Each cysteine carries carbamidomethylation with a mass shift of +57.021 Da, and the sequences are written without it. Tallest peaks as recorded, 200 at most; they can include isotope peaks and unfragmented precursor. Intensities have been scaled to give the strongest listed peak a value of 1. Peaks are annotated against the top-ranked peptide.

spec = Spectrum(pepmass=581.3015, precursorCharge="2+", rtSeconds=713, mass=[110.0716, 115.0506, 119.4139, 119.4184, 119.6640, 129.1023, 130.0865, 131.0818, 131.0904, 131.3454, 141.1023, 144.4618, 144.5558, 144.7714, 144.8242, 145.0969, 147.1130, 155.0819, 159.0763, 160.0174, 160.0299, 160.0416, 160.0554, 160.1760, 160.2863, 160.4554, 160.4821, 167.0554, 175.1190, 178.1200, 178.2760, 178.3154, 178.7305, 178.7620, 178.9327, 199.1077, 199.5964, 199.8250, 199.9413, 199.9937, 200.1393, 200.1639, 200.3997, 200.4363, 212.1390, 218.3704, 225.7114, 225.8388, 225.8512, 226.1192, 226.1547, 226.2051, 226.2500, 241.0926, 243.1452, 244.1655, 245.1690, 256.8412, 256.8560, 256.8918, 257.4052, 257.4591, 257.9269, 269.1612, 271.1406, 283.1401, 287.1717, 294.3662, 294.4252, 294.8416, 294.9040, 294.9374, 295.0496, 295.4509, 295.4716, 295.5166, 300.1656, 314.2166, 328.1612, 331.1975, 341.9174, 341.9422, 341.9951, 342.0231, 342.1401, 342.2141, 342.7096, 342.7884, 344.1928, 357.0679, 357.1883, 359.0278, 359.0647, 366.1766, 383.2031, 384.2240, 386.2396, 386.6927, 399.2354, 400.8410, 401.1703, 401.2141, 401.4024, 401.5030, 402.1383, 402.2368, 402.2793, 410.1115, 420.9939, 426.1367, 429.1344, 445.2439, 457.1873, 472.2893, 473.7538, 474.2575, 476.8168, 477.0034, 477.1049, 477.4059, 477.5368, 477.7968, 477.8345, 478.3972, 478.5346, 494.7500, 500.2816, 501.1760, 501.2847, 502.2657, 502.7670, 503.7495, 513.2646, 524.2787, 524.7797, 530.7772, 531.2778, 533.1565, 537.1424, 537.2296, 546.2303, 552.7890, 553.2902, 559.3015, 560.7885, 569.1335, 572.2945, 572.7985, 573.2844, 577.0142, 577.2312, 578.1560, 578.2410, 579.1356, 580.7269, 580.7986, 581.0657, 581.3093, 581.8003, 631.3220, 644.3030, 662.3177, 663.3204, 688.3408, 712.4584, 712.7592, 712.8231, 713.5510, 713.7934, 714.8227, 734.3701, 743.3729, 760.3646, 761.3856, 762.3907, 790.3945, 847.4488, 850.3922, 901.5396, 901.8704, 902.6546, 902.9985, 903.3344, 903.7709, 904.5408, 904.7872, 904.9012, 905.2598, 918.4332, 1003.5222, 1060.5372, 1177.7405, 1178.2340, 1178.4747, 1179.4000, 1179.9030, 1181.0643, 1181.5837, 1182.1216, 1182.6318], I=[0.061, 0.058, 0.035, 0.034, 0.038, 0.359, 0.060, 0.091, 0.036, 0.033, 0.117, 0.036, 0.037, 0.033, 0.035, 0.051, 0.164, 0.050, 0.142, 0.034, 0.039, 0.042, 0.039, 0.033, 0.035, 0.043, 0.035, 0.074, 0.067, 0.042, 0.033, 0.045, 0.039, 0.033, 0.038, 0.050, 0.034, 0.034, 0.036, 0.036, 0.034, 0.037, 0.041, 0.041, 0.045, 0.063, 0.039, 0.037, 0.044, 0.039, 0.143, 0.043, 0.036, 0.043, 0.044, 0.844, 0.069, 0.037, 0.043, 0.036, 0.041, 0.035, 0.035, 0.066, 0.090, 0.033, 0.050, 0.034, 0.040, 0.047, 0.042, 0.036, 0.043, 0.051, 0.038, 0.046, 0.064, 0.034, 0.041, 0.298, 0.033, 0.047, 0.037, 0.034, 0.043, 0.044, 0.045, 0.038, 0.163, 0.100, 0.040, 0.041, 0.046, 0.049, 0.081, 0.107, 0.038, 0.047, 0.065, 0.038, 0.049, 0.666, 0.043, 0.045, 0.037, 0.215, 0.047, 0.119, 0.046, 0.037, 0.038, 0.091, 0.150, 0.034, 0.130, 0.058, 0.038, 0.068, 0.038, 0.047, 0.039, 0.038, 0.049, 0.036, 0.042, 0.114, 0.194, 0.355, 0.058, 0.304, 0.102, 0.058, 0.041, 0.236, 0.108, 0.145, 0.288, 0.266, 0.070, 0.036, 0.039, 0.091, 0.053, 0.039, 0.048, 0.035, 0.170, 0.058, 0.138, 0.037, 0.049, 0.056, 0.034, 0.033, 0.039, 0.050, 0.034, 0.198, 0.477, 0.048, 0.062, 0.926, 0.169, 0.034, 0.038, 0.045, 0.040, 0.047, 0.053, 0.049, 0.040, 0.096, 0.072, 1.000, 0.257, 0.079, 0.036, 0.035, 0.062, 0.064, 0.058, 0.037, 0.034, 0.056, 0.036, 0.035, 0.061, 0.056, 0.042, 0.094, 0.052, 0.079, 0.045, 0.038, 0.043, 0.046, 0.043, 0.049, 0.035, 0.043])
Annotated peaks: y1 +K at 147.1130; y2 +P at 244.1655; y3 +S at 331.1975; y4 +A at 402.2368; y5 +E at 531.2778; y6 +M at 662.3177; y7 +V at 761.3856; y8 +K[GG] at 1003.5222; y8^2+ at 502.2657; y9 +G at 1060.5372; y9^2+ at 530.7772; b2 +TG at 159.0763; b3 +K[GG] at 401.2141; b4 +V at 500.2816; b5 +M at 631.3220; b6 +E at 760.3646; b8 +AS at 918.4332; y1-18 at 129.1023; y1-17 at 130.0865; y2-18 at 226.1547; y4-18 at 384.2240; y5-18 at 513.2646; y6-18 at 644.3030; y7-18 at 743.3729; b3-18 at 383.2031; a2 at 131.0818; a4 at 472.2893; prec-18^2+ at 572.2945; internal-GK[GG] at 300.1656; internal-K[GG]V-28 at 314.2166; internal-K[GG]V at 342.2141; internal-GK[GG]V at 399.2354; y2 M+1 at 245.1690; b4 M+1 at 501.2847; y8^2+ M+1 at 502.7670; prec-18^2+ M+1 at 572.7985; y6 M+1 at 663.3204; y7 M+1 at 762.3907
Assignment: TGK[GG]VMEASPK
Confidence in the match: confident, 99%
Not ruled out: nothing close
PTMs: a diglycine remnant of ubiquitin on K3 | Calculated mass: 1160.5860 Da | Intensity explained: 45% | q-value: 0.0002

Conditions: This one is from Phaffia rhodozyma. Protein digestion was performed with trypsin. The instrument was Q Exactive HF-X, and the fragmentation method was HCD.